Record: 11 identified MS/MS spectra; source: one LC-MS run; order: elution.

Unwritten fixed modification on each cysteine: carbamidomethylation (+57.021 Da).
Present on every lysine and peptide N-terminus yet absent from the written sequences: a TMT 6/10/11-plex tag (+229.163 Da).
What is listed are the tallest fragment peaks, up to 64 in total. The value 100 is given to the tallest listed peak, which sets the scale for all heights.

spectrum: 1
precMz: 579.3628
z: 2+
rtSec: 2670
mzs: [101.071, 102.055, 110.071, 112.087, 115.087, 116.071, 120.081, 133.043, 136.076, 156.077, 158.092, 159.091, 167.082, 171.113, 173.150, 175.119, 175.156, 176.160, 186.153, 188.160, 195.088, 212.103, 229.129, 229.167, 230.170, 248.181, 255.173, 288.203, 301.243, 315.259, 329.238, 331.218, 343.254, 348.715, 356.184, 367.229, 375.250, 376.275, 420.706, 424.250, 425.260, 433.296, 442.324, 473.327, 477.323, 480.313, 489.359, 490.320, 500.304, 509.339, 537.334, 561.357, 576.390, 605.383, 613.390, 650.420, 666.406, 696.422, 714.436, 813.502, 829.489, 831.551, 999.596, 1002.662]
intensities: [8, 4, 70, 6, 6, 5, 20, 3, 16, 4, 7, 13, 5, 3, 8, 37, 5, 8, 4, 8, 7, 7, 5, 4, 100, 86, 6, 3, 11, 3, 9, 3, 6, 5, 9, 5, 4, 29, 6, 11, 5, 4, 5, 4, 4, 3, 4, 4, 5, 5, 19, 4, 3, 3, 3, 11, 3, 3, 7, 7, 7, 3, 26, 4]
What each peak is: whole tag (230.170), y1+ (175.119), a1+ (301.243), b1+ (329.238), b5+ (714.436), y1-NH3+ (158.092), y8+ (829.489), b6+ (813.502), immonium R-NH3 (112.087), b3+ (500.304), y2-NH3+ (229.129), b5-H2O+ (696.422), b4+ (613.390)
Proposed peptide: VGNLTVVAR (prob. 90%)
Error: -1.8 ppm
Source protein: Aspartate aminotransferase (GOT1, I3KPQ2)

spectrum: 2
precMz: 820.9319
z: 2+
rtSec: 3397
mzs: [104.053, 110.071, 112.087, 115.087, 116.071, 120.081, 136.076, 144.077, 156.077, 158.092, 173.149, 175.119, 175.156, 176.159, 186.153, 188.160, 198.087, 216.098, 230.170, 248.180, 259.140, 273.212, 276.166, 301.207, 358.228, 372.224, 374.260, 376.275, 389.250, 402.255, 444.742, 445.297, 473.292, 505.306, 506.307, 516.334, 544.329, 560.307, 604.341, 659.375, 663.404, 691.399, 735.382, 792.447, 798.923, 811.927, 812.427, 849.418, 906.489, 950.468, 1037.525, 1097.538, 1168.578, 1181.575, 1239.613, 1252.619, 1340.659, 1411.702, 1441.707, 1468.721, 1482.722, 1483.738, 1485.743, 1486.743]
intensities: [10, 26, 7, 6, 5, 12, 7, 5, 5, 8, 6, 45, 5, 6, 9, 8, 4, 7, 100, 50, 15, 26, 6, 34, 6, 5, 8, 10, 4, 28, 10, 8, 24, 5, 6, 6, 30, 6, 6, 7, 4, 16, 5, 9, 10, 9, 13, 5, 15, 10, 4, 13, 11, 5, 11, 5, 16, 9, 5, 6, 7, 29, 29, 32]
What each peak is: whole tag (230.170), y1+ (175.119), b1+ (301.207), b4+ (544.329), b2+ (402.255), a1+ (273.212), b3+ (473.292), y13+ (1340.659), b5+ (691.399), y2-NH3+ (259.140), b7+ (906.489), parent-NH3++ (812.427), y10+ (1097.538), immonium F (120.081), y11+ (1168.578), y12+ (1239.613), immonium M (104.053), y9+ (950.468), parent-H2O++ (811.927), b6+ (792.447), a3+ (445.297), a2+ (374.260), y1-NH3+ (158.092), immonium R-NH3 (112.087), internal-TN (216.098), y2+ (276.166), y6+ (604.341), a4+ (516.334), y8+ (849.418), y3-NH3+ (372.224), b10+ (1181.575), y7+ (735.382), b11+ (1252.619), internal-TN-H2O (198.087), a5+ (663.404), y3+ (389.250), b8+ (1037.525)
Proposed peptide: ATAAFTNMGSAITR (prob. 99%)
Error: -3.8 ppm
Source protein: Tumor protein D52 (tpd52, I3J348)

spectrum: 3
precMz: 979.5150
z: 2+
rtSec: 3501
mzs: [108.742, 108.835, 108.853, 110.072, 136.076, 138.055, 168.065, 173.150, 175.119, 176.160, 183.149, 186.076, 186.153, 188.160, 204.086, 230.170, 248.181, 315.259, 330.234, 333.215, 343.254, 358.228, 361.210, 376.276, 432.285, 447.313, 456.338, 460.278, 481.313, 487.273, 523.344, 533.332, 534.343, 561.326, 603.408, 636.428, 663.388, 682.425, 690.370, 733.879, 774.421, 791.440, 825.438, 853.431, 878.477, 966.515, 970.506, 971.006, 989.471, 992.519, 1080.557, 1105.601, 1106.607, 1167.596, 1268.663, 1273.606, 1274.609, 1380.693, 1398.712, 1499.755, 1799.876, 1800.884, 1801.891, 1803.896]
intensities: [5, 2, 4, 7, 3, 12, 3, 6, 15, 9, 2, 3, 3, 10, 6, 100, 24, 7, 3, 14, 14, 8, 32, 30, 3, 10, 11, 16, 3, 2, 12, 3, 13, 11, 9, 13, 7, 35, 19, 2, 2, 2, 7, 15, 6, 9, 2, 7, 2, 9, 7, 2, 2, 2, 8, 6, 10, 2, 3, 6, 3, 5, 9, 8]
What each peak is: whole tag (230.170), b1+ (361.210), y1+ (376.276), b4+ (690.370), b2+ (460.278), b5+ (853.431), a1+ (333.215), y3+ (534.343), b3+ (561.326), y2+ (447.313), y7+ (992.519), b6+ (966.515), y9+ (1268.663), y4+ (663.388), b7+ (1080.557), parent-NH3++ (971.006), a5+ (825.438), y6+ (878.477), a2+ (432.285), immonium Y (136.076), a3+ (533.332), y8+ isotope (1106.607), b8+ (1167.596), y5+ (791.440), y8+ (1105.601), parent-H2O++ (970.506), y5-NH3+ (774.421), y10-NH3+ (1380.693)
Proposed peptide: MVTEYLNSQESAK (prob. 99%)
Error: -4.0 ppm
Source protein: Staphylococcal nuclease domain-containing protein (SND1, A0A669EM35)

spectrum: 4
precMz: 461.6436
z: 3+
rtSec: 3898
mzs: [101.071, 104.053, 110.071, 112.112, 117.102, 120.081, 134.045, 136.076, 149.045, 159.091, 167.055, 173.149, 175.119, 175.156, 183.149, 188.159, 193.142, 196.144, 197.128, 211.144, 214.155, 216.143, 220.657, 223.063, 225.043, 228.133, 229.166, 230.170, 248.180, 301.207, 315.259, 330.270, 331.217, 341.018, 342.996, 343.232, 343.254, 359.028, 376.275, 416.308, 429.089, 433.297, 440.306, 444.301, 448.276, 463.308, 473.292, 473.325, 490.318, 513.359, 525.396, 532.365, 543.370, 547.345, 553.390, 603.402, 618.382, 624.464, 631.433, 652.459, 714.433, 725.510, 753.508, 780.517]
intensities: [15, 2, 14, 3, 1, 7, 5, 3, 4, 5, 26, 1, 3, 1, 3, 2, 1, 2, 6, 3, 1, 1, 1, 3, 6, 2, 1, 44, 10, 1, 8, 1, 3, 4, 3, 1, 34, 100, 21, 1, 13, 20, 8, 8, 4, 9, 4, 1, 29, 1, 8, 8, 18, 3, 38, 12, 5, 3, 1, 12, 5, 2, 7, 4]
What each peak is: whole tag (230.170), b3+ (553.390), b1+ (343.254), y2+ (490.318), y1+ (376.275), immonium Q (101.071), b4+ (652.459), y3+ (603.402), a3+ (525.396), a1+ (315.259), b2+ (440.306), y4-NH3+ (714.433), y2-NH3+ (473.292), b5+ (780.517), a4+ (624.464)
Proposed peptide: LPLVQINK (prob. 99%)
Error: +2.0 ppm
Source protein: Alcohol dehydrogenase 6 (LOC100706008, A0A669EGP6)

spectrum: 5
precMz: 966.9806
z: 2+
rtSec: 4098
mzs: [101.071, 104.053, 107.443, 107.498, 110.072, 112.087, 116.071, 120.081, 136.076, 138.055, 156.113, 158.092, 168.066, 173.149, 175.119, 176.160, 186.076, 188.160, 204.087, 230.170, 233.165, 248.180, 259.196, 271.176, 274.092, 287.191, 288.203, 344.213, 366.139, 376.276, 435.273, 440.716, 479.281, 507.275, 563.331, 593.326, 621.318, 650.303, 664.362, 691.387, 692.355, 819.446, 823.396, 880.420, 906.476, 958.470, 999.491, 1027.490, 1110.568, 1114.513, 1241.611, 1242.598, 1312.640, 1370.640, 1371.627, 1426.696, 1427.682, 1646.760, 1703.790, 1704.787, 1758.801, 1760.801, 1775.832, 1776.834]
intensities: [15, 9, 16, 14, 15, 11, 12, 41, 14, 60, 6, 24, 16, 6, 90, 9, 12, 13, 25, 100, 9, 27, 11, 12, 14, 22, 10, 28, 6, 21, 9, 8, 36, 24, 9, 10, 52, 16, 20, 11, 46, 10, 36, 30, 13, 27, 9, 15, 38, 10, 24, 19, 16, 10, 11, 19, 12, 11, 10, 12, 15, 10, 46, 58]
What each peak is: whole tag (230.170), y1+ (175.119), b4+ (621.318), b5+ (692.355), immonium F (120.081), y10+ (1110.568), a3+ (479.281), b6+ (823.396), b7+ (880.420), b2+ (344.213), parent-NH3++ (958.470), b3+ (507.275), y11+ (1241.611), y1-NH3+ (158.092), b1+ (287.191), a5+ (664.362), y13+ (1426.696), y12+ (1312.640), immonium Q (101.071), b8+ (1027.490), immonium Y (136.076), y8+ (906.476), y2-NH3+ (271.176), immonium R-NH3 (112.087), y15+ (1646.760), a1+ (259.196), y6+ (691.387), y7+ (819.446), b12+ (1370.640), y2+ (288.203), a4+ (593.326), b9+ (1114.513), immonium M (104.053), a8+ (999.491), y4+ (563.331), y3+ (435.273)
Proposed peptide: GGYNAMGFSQGAQFLR (prob. 99%)
Error: -2.5 ppm
Source protein: Palmitoyl-protein thioesterase 1 (PPT1, I3K7T1)

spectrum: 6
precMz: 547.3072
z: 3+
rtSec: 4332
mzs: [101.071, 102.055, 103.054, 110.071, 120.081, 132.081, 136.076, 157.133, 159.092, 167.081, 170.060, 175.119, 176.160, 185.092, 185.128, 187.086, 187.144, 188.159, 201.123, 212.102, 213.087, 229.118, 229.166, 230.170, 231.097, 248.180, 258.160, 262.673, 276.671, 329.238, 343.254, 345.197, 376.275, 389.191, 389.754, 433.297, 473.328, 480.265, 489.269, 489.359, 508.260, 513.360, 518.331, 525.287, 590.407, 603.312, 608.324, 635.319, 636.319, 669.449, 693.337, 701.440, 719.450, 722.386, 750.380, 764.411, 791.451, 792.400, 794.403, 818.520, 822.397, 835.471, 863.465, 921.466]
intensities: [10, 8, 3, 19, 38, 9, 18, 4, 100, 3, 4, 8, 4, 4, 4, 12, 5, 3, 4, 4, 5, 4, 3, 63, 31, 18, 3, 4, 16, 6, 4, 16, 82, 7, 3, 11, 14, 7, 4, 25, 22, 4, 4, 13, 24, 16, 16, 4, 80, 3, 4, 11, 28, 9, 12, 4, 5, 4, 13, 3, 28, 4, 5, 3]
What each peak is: immonium W (159.092), y1+ (376.275), b3+ (636.319), whole tag (230.170), internal-ET (231.097), y4+ (719.450), b4+ (822.397), y2+ (489.359), y3+ (590.407), b2+ (508.260), immonium Y (136.076), b1+ (345.197), a3+ (608.324), a4+ (794.403), y4-H2O+ (701.440), immonium Q (101.071), immonium E (102.055), a2+ (480.265), internal-ET-H2O (213.087), internal-VE (229.118), internal-VE-CO (201.123), y5+ (818.520), b5+ (921.466)
Proposed peptide: DYQWVETLK (prob. 99%)
Error: -1.5 ppm
Source protein: Fatty acid synthase (FASN, I3JK02)

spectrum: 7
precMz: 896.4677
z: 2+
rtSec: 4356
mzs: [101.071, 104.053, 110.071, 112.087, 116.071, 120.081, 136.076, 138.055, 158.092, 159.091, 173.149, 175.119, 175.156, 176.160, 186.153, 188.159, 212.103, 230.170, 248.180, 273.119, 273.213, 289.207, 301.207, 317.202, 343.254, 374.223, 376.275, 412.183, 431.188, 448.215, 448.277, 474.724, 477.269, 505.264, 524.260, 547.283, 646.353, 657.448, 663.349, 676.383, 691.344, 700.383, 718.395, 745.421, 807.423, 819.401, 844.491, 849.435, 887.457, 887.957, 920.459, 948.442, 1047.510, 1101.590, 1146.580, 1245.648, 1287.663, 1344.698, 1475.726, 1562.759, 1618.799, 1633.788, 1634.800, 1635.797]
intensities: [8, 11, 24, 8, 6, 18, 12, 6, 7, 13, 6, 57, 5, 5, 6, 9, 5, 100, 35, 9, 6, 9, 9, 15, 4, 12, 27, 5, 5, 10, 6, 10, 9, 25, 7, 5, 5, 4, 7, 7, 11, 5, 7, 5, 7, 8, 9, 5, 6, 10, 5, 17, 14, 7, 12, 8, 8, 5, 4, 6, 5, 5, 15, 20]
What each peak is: whole tag (230.170), y1+ (175.119), b3+ (505.264), b6+ (948.442), b1+ (317.202), b7+ (1047.510), immonium W (159.091), b2+ (374.223), b8+ (1146.580), immonium M (104.053), b4+ (691.344), y4+ (448.215), parent-NH3++ (887.957), y8+ (844.491), a3+ (477.269), a1+ (289.207), y2-NH3+ (273.119), b9+ (1245.648), y11+ (1287.663), immonium Q (101.071), immonium R-NH3 (112.087), b5+ (819.401), a4+ (663.349), y1-NH3+ (158.092), y10+ (1101.590), parent-H2O++ (887.457), y4-NH3+ (431.188), y7+ (745.421), y5+ (547.283), y6+ (646.353), y13+ (1475.726)
Proposed peptide: SGMWQEVVVVSADR (prob. 99%)
Error: +1.1 ppm
Source protein: Vesicle amine transport 1 (VAT1, I3KHF1)

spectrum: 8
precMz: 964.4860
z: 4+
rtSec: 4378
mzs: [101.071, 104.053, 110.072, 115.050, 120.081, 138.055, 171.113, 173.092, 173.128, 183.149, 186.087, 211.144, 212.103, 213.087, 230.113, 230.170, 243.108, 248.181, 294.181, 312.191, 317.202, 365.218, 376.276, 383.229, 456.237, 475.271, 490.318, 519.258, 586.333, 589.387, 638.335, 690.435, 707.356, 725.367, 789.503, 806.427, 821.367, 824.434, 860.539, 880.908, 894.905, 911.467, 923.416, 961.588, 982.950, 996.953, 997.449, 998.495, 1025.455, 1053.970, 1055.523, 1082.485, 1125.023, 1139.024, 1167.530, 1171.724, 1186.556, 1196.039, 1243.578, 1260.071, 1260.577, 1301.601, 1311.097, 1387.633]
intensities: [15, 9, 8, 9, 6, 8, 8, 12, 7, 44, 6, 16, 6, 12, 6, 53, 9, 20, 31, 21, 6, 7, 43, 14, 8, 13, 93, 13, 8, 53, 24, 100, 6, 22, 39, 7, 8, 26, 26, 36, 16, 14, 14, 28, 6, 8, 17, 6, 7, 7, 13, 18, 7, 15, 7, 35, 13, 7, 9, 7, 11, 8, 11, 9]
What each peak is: y4+ (690.435), y2+ (490.318), whole tag (230.170), y3+ (589.387), internal-PI-CO (183.149), y1+ (376.276), y5+ (789.503), y9+ (1171.724), internal-TPI-H2O (294.181), y7+ (961.588), y6+ (860.539), b6+ (824.434), b4+ (638.335), b5+ (725.367), internal-TPI (312.191), internal-PI (211.144), immonium Q (101.071), internal-PITA (383.229), b7+ (911.467), b9+ (1055.523), b3+ (475.271), b10+ (1186.556), internal-TA (173.092), internal-GG (115.050), internal-GGQ (243.108), immonium M (104.053), b13+ (1387.633), b11+ (1243.578), internal-GL (171.113), b6-H2O+ (806.427), b8+ (998.495), internal-QT (230.113), internal-GQ (186.087), internal-QT-H2O (212.103), b1+ (317.202), immonium F (120.081), b5-H2O+ (707.356)
Proposed peptide: SSAYSVSSGMGGSGGM(+15.99)GFGFGGGLGGQTPITAVTVNK (prob. 99%)
Error: +3.3 ppm
Source protein: Keratin 8 (krt8, I3JRI8)

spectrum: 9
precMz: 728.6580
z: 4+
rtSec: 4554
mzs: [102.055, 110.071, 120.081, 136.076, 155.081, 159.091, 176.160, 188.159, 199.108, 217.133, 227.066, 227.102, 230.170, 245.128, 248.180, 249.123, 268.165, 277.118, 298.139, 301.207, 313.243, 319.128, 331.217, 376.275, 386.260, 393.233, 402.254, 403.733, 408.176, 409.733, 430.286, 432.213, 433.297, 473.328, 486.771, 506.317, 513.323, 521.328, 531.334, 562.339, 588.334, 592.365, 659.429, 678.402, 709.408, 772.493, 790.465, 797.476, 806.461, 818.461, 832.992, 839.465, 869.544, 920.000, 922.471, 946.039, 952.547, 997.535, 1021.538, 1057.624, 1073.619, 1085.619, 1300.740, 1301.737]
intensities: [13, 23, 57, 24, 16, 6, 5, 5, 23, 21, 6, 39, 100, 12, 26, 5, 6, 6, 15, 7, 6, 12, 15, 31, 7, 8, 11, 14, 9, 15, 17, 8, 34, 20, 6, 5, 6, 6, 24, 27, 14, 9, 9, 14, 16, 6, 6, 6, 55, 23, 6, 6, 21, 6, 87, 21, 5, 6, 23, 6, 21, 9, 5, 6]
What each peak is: whole tag (230.170), b6+ (922.471), immonium F (120.081), y5+ (806.461), internal-PE (227.102), y2+ (433.297), y1+ (376.275), y3+ (562.339), immonium Y (136.076), b3+ (531.334), internal-PE-CO (199.108), internal-PEAYK (818.461), b7+ (1021.538), internal-PF-CO (217.133), y8+ (1073.619), y13++ (946.039), b2+ (430.286), y4+ (709.408), internal-PG (155.081), b1+ (331.217), internal-PEA (298.139), b4+ (678.402), y5++ (403.733), immonium E (102.055), internal-PF (245.128), internal-AYK (592.365), internal-FE (277.118), y11++ (832.992), internal-YK (521.328), b3-H2O+ (513.323), b12++ (920.000), internal-PGI (268.165), y10++ (797.476), internal-TF (249.123)
Proposed peptide: TVTFEDVPEAYKPGIPFEGK (prob. 99%)
Error: +1.4 ppm
Source protein: Alpha-2-macroglobulin (LOC100699612, A0A669BBN4)

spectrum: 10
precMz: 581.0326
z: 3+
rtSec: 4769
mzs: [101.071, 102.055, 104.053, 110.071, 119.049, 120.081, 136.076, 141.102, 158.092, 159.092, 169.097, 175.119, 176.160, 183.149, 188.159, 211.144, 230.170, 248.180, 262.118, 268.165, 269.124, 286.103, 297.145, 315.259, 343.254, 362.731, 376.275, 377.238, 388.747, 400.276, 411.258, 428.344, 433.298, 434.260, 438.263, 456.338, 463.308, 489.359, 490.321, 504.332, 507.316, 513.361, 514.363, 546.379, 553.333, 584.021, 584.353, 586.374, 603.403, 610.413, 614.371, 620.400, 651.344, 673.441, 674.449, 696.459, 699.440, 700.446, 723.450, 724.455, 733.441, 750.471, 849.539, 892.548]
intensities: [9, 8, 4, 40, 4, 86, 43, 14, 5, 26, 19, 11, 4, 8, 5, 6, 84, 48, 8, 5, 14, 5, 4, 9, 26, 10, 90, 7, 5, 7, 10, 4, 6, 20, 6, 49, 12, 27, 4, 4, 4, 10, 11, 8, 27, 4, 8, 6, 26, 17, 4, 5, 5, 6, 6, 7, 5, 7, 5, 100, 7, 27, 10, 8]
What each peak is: b5+ (724.455), y1+ (376.275), immonium F (120.081), whole tag (230.170), b2+ (456.338), y4+ (750.471), y2+ (489.359), y3+ (603.403), b1+ (343.254), internal-PA (169.097), b4+ (610.413), internal-PGN (269.124), internal-PA-CO (141.102), y5+ (849.539), a1+ (315.259), b7+ (892.548), internal-LP-CO (183.149), internal-FN (262.118), y4-NH3+ (733.441), a5+ (696.459), y3-NH3+ (586.374), internal-LP (211.144), internal-LPG (268.165), a2+ (428.344)
Proposed peptide: LLPGNPAVFNLK (prob. 99%)
Error: +3.2 ppm
Source protein: E3 SUMO-protein ligase RanBP2 (RANBP2, A0A669CRE8)

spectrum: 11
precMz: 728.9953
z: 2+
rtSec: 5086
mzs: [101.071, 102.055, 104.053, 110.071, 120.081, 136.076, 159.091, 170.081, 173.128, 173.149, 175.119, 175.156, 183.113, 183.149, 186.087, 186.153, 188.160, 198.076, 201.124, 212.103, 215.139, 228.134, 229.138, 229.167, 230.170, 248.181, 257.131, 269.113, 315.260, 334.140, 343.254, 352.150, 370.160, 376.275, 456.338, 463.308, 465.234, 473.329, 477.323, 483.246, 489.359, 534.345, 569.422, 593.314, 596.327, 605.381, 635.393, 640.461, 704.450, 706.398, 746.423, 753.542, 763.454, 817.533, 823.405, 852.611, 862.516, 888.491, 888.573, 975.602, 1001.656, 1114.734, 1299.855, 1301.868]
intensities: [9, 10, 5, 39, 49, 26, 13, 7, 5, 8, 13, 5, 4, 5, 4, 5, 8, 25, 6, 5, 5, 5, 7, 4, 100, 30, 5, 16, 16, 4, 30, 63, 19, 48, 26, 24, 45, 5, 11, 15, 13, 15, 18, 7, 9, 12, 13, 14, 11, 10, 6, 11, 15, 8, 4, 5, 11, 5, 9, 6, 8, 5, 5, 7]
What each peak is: whole tag (230.170), y1+ (376.275), b1+ (343.254), b2+ (456.338), b3+ (569.422), a1+ (315.260), b4+ (640.461), y3+ (605.381), y2+ (477.323), b5+ (753.542), y4+ (704.450), immonium Q (101.071), y6+ (888.573), y5+ (817.533), y7+ (1001.656), b6+ (852.611), y8+ (1114.734)
Proposed peptide: LLLALVQTK (prob. 99%)
Error: -2.3 ppm
Source protein: Annexin (ANXA2, I3KDQ2)

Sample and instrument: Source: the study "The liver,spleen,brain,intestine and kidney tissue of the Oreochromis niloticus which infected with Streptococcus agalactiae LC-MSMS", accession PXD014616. This sample is of Oreochromis niloticus niloticus origin. Sample conditions: fraction: 10. Proteins were cut into peptides with trypsin. Precursors were fragmented using HCD; instrument: Q Exactive.